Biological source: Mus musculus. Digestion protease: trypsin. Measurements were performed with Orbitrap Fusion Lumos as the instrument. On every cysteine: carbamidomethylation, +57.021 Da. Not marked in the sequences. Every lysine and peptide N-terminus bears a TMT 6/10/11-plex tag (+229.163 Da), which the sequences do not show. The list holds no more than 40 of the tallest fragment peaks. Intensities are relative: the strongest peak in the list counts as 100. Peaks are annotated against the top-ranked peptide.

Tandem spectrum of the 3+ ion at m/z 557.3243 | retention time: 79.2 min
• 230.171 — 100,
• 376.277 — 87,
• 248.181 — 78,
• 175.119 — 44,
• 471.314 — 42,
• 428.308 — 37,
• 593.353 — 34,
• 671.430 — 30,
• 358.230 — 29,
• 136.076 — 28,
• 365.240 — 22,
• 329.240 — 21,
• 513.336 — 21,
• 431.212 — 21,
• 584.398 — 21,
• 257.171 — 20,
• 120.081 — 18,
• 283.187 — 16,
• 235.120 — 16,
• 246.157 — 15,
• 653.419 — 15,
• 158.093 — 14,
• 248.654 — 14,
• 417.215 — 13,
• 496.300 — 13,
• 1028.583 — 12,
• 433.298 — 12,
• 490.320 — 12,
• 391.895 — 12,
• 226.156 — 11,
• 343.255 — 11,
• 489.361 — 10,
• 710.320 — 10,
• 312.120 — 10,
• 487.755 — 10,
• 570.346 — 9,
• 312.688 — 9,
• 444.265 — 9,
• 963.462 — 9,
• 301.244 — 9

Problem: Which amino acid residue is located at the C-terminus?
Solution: Lysine, symbol K.

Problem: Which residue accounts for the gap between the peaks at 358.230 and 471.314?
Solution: Gap of 113.084 observed, consistent with residue mass 113.084 for leucine or isoleucine (L/I).

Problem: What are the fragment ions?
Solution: y1 = 376.277, y2 = 513.336, y2 2+ = 257.171, b1 = 358.230, b2 = 471.314, b3 = 584.398, b4 = 671.430, b7 = 1028.583, y3-H2O 2+ = 312.688, b4-H2O = 653.419, intact tag = 230.171

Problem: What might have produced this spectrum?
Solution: QLISLEDEHK - 0.99